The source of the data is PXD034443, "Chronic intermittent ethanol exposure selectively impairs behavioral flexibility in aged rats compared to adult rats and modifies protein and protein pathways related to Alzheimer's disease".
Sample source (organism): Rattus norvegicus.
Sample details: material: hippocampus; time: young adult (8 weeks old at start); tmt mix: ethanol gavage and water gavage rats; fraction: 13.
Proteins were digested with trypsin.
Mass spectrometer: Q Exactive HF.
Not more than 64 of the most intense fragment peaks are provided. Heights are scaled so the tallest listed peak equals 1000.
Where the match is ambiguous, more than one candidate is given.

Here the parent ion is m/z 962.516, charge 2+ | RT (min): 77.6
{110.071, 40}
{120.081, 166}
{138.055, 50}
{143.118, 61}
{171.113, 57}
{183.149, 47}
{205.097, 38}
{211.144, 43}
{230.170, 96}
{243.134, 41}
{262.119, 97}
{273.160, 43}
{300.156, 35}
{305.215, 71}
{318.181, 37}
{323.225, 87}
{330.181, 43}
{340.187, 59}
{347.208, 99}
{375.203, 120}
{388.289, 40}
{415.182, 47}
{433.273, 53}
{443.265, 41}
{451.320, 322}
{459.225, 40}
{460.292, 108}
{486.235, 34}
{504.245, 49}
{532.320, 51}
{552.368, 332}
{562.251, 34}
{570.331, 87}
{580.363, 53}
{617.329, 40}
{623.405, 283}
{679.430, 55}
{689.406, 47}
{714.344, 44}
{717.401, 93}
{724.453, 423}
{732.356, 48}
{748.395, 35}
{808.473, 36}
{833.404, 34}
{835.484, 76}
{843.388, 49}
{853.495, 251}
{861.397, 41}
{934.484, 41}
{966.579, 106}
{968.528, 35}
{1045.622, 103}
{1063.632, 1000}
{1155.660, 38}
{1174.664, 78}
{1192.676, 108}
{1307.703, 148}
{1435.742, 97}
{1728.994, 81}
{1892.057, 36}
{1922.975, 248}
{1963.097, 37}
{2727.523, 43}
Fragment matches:
mz,ion
451.320,y1 +K[TMTpro]
552.368,y2 +T
623.405,y3 +A
724.453,y4 +T
853.495,y5 +E
966.579,y6 +L
1063.632,y7 +P
532.320,y7^2
1192.676,y8 +E
1307.703,y9 +D
171.113,b2 +LG
318.181,b3 +F
375.203,b4 +G
617.329,b6 +LE
732.356,b7 +D
861.397,b8 +E
835.484,y5-18
1045.622,y7-18
1174.664,y8-18
714.344,b7-18
843.388,b8-18
143.118,a2
347.208,a4
833.404,a8
183.149,int PL-28
205.097,int GF
211.144,int PL
243.134,int LE
262.119,int GFG
300.156,int GLE
340.187,int EPL
415.182,int GLED
120.081,imm F
305.215,whole tag
Assignment: LGFGLEDEPLETATK[TMTpro]
Est. probability: 90%
Alternative assignments: LGFGELDEPLETATK[TMTpro] (5%)
These differ by one swap of neighbours.
Molecular formula: C80[13C]7H139N17[15N]2O29
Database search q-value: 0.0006
Source protein: Erlin-2 (Erlin2, B5DEH2)
Neutral mass: 1923.017 Da
Residues the ladder does not order: L1-G2, L5-E6